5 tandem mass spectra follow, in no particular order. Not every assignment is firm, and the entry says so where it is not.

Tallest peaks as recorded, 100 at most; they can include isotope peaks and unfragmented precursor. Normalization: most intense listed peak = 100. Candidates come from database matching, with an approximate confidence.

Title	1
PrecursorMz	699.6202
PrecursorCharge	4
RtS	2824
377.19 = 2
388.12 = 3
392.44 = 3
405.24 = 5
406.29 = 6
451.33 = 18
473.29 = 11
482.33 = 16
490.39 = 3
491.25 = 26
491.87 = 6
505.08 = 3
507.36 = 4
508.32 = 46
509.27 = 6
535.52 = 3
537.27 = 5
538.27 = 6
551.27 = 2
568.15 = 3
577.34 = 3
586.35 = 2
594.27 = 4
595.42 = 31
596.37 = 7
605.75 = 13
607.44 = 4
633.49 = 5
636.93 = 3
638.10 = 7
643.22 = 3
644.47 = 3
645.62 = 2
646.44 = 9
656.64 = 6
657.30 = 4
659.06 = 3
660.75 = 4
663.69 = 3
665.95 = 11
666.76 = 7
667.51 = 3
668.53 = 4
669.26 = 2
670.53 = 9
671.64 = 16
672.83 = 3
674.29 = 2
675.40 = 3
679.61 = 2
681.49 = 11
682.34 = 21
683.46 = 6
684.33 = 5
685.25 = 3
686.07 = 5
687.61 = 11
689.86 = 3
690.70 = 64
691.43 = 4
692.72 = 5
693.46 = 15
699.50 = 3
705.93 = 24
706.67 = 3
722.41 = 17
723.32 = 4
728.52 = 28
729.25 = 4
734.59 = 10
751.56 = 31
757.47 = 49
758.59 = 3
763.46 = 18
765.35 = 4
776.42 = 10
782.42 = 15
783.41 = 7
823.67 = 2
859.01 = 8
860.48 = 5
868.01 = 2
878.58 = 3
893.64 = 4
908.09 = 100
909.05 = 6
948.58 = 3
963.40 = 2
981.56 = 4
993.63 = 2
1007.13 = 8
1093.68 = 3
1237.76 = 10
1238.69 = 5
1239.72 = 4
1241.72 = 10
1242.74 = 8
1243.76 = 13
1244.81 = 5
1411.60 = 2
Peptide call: [+304.2071]-REEERS[+79.9663]PAAPPPLPTTSSGK[+304.2071] (fairly high, 95%)
Mass error: +0.2 ppm
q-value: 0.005
Explained peaks: 451.33 [y1], 491.25 [y7(2+) or y2-NH3], 508.32 [y2], 509.27 [y2 isotope], 537.27 [b6-H3PO4(2+)], 595.42 [y3], 605.75 [b13(3+) or b14-H3PO4(3+)], 670.53 [b8(2+)], 682.34 [y4], 683.46 [y4 isotope], 691.43 [a3], 693.46 [y11(2+)], 734.59 [b17(3+)], 763.46 [b18(3+)], 782.42 [b19(3+)], 859.01 [b13-H3PO4(2+)], 908.09 [b13(2+)], 981.56 [y7], 1241.72 [b8-H3PO4], 1242.74 [b8-H3PO4 isotope]

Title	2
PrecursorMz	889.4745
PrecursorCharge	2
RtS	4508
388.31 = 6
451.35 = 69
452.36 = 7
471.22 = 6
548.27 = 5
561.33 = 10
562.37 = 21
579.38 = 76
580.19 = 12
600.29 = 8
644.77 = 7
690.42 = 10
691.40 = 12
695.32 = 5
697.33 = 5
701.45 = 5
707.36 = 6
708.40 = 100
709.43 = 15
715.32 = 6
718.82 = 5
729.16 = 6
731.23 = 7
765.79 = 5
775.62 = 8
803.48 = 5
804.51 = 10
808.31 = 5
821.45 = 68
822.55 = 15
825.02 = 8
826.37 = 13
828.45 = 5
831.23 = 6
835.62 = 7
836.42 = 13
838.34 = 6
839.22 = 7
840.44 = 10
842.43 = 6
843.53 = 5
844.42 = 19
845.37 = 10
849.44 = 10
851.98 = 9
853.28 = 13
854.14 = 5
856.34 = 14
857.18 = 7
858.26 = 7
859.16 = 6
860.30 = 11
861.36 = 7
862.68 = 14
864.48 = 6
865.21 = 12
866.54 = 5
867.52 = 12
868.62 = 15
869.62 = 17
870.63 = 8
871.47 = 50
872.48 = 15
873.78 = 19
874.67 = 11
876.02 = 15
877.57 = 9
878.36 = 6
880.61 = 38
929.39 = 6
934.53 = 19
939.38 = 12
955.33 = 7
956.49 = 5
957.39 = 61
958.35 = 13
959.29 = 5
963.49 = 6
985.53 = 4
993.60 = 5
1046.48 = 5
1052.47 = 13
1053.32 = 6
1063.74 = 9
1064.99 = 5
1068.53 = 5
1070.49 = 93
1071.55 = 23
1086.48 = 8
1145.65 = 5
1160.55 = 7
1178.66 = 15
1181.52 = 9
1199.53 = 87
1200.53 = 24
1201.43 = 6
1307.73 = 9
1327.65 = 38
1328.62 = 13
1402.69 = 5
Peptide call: DLLEEDELLEQK[+304.2071] (high, 99%)
Mass error: +1.5 ppm
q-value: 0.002
Explained peaks: 451.35 [y1], 452.36 [y1 isotope], 471.22 [b4], 561.33 [y2-H2O], 562.37 [y2-NH3], 579.38 [y2], 580.19 [y2 isotope], 600.29 [b5], 690.42 [y3-H2O], 691.40 [y3-NH3], 697.33 [b6-H2O], 708.40 [y3], 709.43 [y3 isotope], 715.32 [b6], 718.82 [y9(2+)], 803.48 [y4-H2O], 804.51 [y4-NH3], 821.45 [y4], 822.55 [y4 isotope], 826.37 [b7-H2O], 844.42 [b7], 845.37 [b7 isotope], 880.61 [p-H2O(2+)], 929.39 [a8], 934.53 [y5], 939.38 [b8-H2O], 957.39 [b8], 958.35 [b8 isotope], 1052.47 [b9-H2O], 1053.32 [b9-H2O isotope], 1063.74 [y6], 1070.49 [b9], 1071.55 [b9 isotope], 1160.55 [y7-H2O], 1178.66 [y7], 1181.52 [b10-H2O], 1199.53 [b10], 1200.53 [b10 isotope], 1307.73 [y8], 1327.65 [b11], 1328.62 [b11 isotope]

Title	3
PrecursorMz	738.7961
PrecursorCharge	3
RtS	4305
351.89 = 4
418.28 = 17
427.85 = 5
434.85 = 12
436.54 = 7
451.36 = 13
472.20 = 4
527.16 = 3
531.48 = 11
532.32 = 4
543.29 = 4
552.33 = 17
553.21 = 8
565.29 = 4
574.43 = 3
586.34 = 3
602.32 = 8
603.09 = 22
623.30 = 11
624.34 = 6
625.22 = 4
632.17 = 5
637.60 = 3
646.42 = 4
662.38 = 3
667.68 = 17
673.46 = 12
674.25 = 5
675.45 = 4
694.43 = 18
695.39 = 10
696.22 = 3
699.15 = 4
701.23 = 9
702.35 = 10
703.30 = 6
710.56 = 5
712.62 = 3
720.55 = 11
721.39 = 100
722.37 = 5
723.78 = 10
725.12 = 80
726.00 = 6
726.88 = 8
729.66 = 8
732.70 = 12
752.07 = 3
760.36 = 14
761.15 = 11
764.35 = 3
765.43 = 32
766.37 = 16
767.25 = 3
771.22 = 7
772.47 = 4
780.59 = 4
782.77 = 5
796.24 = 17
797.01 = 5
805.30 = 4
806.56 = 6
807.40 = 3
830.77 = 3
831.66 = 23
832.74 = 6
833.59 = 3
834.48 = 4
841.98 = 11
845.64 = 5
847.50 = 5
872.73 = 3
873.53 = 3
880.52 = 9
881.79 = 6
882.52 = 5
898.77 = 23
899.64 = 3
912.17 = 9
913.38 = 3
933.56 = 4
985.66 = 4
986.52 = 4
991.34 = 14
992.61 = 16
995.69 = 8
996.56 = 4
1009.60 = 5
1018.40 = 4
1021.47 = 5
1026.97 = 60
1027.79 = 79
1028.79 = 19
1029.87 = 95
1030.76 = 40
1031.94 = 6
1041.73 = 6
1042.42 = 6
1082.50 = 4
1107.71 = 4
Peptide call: [+304.2071]-LLAAVK[+304.2071]EDAAATK[+304.2071] with an M+1 precursor (high, 99%)
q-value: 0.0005
Explained peaks: 418.28 [b1], 451.36 [y1], 531.48 [b2], 532.32 [b2 isotope], 552.33 [y2], 553.21 [y2 isotope], 574.43 [a3], 602.32 [b3], 603.09 [b6(2+)], 623.30 [y3], 667.68 [b7(2+)], 673.46 [b4], 694.43 [y4], 695.39 [y4 isotope], 721.39 [y8(2+)], 725.12 [b8(2+)], 732.70 [p-H2O(3+)], 760.36 [b9(2+)], 765.43 [y5], 766.37 [y5 isotope], 772.47 [b5], 796.24 [b10(2+)], 831.66 [b11(2+)], 841.98 [y11(2+)], 880.52 [y6], 898.77 [y12(2+)], 1009.60 [y7]

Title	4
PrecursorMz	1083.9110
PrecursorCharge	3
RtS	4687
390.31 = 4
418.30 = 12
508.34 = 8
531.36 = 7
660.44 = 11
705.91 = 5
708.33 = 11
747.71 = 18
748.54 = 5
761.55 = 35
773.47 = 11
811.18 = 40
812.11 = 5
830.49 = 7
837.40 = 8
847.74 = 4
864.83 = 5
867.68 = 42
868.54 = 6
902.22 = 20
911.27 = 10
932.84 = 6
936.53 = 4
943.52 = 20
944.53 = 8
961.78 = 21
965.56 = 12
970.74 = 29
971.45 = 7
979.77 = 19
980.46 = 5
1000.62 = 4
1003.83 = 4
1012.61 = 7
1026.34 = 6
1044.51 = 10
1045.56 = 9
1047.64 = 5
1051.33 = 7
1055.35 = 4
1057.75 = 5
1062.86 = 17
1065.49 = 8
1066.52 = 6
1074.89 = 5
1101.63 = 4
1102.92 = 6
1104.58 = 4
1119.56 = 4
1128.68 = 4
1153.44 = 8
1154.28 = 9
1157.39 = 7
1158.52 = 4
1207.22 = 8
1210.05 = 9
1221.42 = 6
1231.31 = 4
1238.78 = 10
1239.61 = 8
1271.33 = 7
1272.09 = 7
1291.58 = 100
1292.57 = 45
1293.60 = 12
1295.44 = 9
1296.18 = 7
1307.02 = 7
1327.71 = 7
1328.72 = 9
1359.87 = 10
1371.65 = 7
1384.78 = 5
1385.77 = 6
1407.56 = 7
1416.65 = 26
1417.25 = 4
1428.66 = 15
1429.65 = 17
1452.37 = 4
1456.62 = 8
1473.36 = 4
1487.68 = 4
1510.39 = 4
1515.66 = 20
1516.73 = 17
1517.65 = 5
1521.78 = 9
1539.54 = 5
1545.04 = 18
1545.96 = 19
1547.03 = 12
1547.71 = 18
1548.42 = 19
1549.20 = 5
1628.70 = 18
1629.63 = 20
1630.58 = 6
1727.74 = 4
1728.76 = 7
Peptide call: [+304.2071]-LLELGITGPEGHVLSHPEEVEAEAVYR with an M+1 precursor (high, 99%)
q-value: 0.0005
Explained peaks: 390.31 [a1], 418.30 [b1], 508.34 [y4], 531.36 [b2], 660.44 [b3], 708.33 [y6], 761.55 [b12(2+)], 773.47 [b4], 811.18 [b13(2+)], 830.49 [b5], 837.40 [y7], 867.68 [b14(2+)], 902.22 [b15-H2O(2+)], 911.27 [b15(2+)], 932.84 [y16(2+)], 936.53 [y8], 943.52 [b6], 944.53 [b6 isotope], 961.78 [y17(2+)], 970.74 [b16-H2O(2+)], 979.77 [b16(2+)], 1044.51 [b7], 1065.49 [y9], 1066.52 [y9 isotope], 1101.63 [b8], 1102.92 [y20(2+)], 1153.44 [y21(2+)], 1210.05 [y22(2+)], 1238.78 [y23(2+)], 1271.33 [b21(2+)], 1291.58 [y11], 1292.57 [y11 isotope], 1295.44 [y24(2+)], 1327.71 [b10], 1359.87 [y25(2+)], 1384.78 [b11], 1416.65 [y26(2+)], 1428.66 [y12], 1515.66 [y13], 1516.73 [y13 isotope], 1521.78 [b12], 1628.70 [y14], 1629.63 [y14 isotope], 1727.74 [y15]

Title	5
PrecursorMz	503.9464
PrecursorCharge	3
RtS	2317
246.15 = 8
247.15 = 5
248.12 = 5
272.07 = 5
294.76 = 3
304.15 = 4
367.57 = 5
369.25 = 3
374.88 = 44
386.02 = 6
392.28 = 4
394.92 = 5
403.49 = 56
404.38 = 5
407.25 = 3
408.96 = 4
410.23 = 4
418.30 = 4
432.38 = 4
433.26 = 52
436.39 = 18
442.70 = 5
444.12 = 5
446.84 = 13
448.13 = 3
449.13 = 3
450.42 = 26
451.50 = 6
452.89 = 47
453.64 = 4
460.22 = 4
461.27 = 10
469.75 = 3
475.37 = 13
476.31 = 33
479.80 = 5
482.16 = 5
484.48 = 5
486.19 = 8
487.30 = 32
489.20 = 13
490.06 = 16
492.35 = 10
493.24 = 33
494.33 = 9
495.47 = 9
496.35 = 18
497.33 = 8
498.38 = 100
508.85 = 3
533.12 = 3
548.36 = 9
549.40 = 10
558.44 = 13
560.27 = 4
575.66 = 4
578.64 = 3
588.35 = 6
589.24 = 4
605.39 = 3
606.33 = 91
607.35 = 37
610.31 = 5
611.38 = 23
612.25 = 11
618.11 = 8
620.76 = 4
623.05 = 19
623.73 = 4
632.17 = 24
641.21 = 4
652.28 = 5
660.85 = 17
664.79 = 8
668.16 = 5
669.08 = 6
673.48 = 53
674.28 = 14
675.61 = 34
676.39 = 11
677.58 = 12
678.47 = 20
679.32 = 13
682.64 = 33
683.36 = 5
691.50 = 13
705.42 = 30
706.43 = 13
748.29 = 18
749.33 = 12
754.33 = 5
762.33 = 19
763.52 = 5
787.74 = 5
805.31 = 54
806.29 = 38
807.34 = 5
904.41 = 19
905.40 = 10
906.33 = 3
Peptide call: [+304.2071]-STLDR[+0.9840]LQSER (low, 50%)
Explained peaks: 304.15 [y2], 392.28 [b1], 452.89 [y7(2+)], 493.24 [b2], 494.33 [b2 isotope], 496.35 [b6(2+)], 588.35 [b3-H2O], 606.33 [b3], 607.35 [b3 isotope], 632.17 [y5], 904.41 [y7], 905.40 [y7 isotope]

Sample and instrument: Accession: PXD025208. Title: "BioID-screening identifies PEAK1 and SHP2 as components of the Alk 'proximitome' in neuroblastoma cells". Species of origin: Homo sapiens. Experimental condition: strain: neuroblastoma cell line expressing inducible ALK-BirA*; material: cells; extract: streptavidin pull-down of biotinylated proteins. Digested with trypsin. The instrument was Orbitrap Fusion Lumos, and the fragmentation method was CID. Fragments were measured at unit resolution, so match them within 0.5 m/z.